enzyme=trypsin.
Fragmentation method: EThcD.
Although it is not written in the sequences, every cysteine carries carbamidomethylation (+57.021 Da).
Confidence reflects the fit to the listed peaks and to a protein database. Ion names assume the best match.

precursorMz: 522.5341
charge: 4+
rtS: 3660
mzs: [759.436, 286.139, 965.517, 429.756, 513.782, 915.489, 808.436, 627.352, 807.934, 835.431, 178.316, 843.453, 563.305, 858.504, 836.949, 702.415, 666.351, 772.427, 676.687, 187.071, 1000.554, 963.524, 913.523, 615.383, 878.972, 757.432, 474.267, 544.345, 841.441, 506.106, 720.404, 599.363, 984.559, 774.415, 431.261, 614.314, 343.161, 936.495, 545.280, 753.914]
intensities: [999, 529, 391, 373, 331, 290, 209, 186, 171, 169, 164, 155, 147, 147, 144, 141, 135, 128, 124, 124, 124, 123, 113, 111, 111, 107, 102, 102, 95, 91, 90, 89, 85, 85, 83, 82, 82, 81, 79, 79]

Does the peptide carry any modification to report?
None.

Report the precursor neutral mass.
Neutral mass = 4 × (m/z − 1.00728) = 2086.107 Da.

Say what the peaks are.
z4: 545.280
z6: 757.432
z10++: 563.305
z11++: 627.352
z14++: 807.934
z15++: 843.453
z16++: 878.972
c5: 474.267
c7: 720.404
c8: 835.431
c9: 963.524
c13++: 666.351
c15++: 772.427
c16++: 836.949
c18++: 965.517
z14++ isotope: 808.436

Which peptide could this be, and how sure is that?
LSNAAFVDKAPAEVIEKER - 0.99
Probable co-eluting peptide: DAVGSALNLGK [z=2] - b2 187.071, b3 286.139, b4 343.161, y4 431.261, y5 544.345, b7 614.314, y6 615.383, y7 702.415, y8 759.436, b9 841.441, y9 858.504